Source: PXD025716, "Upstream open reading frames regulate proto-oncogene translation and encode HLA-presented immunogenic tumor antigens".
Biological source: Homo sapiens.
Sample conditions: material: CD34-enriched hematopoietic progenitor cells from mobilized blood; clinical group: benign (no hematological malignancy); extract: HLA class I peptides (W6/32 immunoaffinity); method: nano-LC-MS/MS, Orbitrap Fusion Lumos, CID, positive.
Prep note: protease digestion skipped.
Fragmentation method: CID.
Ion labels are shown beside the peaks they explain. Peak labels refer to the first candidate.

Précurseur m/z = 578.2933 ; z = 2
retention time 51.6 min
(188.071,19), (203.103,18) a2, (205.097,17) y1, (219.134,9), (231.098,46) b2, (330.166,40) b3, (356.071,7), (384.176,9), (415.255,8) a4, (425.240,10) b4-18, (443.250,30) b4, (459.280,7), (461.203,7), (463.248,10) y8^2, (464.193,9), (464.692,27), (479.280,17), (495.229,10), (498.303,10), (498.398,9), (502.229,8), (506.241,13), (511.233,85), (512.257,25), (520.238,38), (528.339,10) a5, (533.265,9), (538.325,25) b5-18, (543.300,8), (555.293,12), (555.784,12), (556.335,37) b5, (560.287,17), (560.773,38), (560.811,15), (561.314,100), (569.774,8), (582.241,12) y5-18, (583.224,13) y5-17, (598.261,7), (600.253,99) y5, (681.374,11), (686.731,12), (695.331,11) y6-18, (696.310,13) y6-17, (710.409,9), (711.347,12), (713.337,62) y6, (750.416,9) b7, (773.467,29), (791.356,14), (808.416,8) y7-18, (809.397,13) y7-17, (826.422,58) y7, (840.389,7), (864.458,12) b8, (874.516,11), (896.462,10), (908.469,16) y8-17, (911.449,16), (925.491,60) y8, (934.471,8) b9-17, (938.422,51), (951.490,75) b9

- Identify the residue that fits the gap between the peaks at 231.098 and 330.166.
  The step is 99.068; valine (V) has residue mass 99.068 and matches it.

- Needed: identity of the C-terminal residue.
  It is tryptophan (W).

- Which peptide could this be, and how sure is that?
  TEVLLGHNSW (confident, 99%)
Probably mixed in: QRIYLVTTY, charge 2, m/z 578.82; its peaks: 384.176 is y3 | 561.314 is b4 | 773.467 is b6 | 874.516 is b7